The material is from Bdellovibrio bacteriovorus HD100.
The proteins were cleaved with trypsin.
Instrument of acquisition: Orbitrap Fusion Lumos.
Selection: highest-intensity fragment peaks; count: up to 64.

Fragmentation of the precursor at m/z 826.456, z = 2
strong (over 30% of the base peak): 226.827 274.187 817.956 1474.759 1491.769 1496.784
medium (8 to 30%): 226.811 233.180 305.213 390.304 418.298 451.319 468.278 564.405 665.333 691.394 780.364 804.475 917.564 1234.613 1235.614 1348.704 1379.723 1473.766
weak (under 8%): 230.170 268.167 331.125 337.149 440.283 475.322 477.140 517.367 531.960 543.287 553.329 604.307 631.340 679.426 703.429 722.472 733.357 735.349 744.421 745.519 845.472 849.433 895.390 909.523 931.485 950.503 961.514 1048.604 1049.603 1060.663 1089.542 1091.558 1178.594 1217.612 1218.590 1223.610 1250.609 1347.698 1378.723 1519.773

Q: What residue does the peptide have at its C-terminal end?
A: R = arginine.

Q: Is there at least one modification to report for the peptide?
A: Yes, it has a TMTpro tag on the N-terminus.

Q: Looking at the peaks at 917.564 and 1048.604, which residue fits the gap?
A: The match is methionine (M): gap 131.040, residue mass 131.040.

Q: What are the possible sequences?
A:
1) [+304.2071]-LGSEILMSQDVR (very high, 99%)

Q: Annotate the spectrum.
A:
ion	m/z
y2+	274.187
y5+	604.307
y6+	735.349
y8+	961.514
y11+	1234.613
b1+	418.298
b2+	475.322
b4+	691.394
b5+	804.475
b6+	917.564
b7+	1048.604
b10+	1378.723
a1+	390.304
int SQD	331.125
tag ion	305.213